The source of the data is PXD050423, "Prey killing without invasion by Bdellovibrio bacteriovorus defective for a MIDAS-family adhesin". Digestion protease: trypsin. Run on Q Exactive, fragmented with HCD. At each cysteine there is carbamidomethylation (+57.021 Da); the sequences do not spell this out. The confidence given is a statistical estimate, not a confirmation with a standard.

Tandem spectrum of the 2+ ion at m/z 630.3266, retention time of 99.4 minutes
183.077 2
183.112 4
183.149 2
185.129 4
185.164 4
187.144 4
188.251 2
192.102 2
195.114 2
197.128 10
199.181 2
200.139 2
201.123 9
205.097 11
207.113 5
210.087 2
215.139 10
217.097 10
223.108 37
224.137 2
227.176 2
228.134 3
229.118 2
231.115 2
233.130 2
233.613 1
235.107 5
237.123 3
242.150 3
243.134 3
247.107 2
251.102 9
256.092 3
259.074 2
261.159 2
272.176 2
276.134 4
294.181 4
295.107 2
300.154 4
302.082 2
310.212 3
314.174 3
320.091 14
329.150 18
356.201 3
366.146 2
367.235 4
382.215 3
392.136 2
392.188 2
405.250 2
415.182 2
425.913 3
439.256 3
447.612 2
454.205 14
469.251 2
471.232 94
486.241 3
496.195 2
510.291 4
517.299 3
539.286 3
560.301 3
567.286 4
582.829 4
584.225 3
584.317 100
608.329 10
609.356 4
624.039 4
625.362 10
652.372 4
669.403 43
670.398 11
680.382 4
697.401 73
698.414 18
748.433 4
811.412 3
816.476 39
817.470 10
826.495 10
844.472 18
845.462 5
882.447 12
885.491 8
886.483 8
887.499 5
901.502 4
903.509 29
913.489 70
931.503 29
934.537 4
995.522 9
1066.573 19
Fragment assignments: int(LI-CO) 199.181, int(DL-CO) 201.123, int(FS-CO) 207.113, int(FS-H2O) 217.097, int(SY-CO) 223.108, int(LI) 227.176, int(DL) 229.118, int(FS) 235.107, int(SY) 251.102, int(IF) 261.159, int(ADL) 300.154, y2 329.150, b4 356.201, b5-NH3 454.205, b5 471.232, b6-NH3 567.286, b6 584.317, a7 669.403, b7 697.401, a8 816.476, b8 844.472, a9 903.509, b9-H2O 913.489, b9 931.503
Proposed sequence: RAGADLIFSYF
How sure: very strong
Modified residues: none
Calculated monoisotopic mass: 1258.6346 Da
Explained intensity: 65%
Backbone bonds with an ion: 6 of 10
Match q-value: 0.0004
Measured neutral mass: 1258.639 Da
Order not shown by the fragments: R1-A4, Y10-F11